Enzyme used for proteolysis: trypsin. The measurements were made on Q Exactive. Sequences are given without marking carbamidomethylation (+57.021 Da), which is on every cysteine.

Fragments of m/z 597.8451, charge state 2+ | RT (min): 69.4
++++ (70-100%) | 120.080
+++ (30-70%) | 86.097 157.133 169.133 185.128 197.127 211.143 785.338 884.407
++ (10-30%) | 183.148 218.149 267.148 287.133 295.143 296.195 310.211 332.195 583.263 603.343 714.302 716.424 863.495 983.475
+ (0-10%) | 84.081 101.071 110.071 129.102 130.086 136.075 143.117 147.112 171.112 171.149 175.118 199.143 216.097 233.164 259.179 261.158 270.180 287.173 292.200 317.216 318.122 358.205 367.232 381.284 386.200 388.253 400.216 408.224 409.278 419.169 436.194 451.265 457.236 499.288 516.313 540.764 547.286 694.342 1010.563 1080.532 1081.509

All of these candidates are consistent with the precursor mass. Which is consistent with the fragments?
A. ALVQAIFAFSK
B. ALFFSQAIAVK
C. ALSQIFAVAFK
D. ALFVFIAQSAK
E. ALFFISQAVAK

ALFFISQAVAK, labeled E. Match counts for b and y ions: 3 for A, 7 for B, 4 for C, 6 for D and 11 for E.

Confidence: 0.99
Marked peaks: 147.112 [y1] | 218.149 [y2] | 317.216 [y3] | 388.253 [y4] | 516.313 [y5] | 603.343 [y6] | 716.424 [y7] | 863.495 [y8] | 1010.563 [y9] | 185.128 [b2] | 332.195 [b3] | 129.102 [y1-H2O] | 130.086 [y1-NH3] | 499.288 [y5-NH3] | 157.133 [a2] | 143.117 [int AV-CO] | 171.112 [int AV] | 216.097 [int SQ] | 233.164 [int LF-CO] | 261.158 [int LF] | 267.148 [int FF-CO] | 287.133 [int SQA] | 295.143 [int FF] | 386.200 [int SQAV] | 400.216 [int ISQA] | 408.224 [int LFF] | 84.081 [imm(K-NH3)] | 86.097 [imm(L/I)] | 101.071 [imm(Q)] | 120.080 [imm(F)]
Apparently also in the isolation window: LPVVAMFTCR (2+), giving 175.118 [y1] | 211.143 [b2] | 310.211 [b3] | 409.278 [b4] | 436.194 [y3] | 583.263 [y4] | 714.302 [y5] | 785.338 [y6] | 884.407 [y7] | 983.475 [y8] | 1080.532 [y9]